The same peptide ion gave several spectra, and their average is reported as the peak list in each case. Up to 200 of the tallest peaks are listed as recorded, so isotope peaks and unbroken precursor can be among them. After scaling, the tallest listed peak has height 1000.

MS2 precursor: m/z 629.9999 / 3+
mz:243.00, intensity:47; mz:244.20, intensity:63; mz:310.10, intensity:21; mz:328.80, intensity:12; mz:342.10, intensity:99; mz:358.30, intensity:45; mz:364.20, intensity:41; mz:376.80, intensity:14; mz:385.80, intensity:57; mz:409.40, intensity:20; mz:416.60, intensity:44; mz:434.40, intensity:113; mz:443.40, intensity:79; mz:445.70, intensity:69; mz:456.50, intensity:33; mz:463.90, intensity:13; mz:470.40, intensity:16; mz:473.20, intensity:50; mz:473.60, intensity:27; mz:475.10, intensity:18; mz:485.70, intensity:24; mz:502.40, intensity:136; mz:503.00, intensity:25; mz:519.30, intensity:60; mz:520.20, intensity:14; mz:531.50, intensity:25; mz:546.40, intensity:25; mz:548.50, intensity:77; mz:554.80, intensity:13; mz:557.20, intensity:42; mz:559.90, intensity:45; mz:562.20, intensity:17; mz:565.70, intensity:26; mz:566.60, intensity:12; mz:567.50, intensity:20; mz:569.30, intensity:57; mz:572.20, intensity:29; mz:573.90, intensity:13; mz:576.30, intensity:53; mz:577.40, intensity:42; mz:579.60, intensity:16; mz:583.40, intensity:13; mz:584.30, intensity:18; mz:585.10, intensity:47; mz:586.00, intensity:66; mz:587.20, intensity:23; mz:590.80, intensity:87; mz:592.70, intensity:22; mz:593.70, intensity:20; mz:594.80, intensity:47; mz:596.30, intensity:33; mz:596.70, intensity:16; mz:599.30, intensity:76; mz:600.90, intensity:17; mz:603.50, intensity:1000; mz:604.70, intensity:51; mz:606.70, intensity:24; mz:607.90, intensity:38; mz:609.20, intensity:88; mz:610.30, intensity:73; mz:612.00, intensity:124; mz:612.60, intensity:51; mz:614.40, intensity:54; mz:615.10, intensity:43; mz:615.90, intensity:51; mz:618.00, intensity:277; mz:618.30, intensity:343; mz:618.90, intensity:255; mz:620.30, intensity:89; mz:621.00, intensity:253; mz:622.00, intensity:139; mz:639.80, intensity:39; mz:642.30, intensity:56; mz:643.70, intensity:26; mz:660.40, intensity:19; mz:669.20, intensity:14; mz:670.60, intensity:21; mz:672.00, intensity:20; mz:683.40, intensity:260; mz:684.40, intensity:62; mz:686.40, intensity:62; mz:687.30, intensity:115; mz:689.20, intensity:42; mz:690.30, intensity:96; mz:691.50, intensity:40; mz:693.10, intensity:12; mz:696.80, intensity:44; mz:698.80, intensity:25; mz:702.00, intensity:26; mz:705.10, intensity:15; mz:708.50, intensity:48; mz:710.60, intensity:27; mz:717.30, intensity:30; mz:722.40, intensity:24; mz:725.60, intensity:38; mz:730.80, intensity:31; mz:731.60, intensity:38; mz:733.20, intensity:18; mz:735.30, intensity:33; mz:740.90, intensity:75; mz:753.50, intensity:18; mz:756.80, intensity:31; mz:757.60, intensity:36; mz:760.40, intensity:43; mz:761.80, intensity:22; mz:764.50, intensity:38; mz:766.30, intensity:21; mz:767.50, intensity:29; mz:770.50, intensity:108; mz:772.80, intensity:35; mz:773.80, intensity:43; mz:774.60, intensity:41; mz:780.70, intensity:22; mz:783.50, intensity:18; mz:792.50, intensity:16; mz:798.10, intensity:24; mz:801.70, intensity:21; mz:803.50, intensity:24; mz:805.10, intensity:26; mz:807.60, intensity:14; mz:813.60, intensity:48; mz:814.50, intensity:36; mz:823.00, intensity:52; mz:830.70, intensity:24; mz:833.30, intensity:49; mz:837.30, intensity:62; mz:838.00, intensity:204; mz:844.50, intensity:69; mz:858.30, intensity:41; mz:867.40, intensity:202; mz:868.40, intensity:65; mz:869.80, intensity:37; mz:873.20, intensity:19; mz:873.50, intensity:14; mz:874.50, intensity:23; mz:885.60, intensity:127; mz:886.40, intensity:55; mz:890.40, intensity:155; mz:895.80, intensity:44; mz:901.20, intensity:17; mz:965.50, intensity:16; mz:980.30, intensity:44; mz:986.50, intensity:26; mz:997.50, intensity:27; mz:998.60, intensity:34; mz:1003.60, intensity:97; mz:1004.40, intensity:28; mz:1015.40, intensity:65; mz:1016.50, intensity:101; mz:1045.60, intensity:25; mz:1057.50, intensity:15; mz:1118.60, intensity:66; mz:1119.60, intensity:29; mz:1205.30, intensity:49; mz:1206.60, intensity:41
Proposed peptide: VPLVYNFGLDSPLDNPK - very high, 99%
Modifications: none; Elemental formula: C88H134N20O26; Theoretical neutral mass: 1886.9778 Da; Backbone bonds with an ion: 8 of 16; Source protein: mRNA cleavage and polyadenylation factor clp1 (clp1, Q10299); Residues: 187-203; Order taken from the database: V1-N6, F7-G8, P12-L13, P16-K17
Assigned peaks:
ion	m/z
y(2)	244.20
y(3)	358.30
y(4)	473.20
y(6)	683.40
y(6)^2+	342.10
y(7)	770.50
y(8)	885.60
y(9)	998.60
b(6)	686.40
b(8)	890.40
b(9)	1003.60
b(9)^2+	502.40
b(10)	1118.60
b(11)^2+	603.50
y(8)-18	867.40
y(8)-18^2+	434.40
y(6) iso1	684.40
y(8)-18 iso1	868.40
y(8) iso1	886.40
b(9) iso1	1004.40
b(10) iso1	1119.60

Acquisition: In terms of species, the sample is from Schizosaccharomyces pombe. Fragmentation | CID. Fragment masses are of low resolution, good to about 0.5 m/z.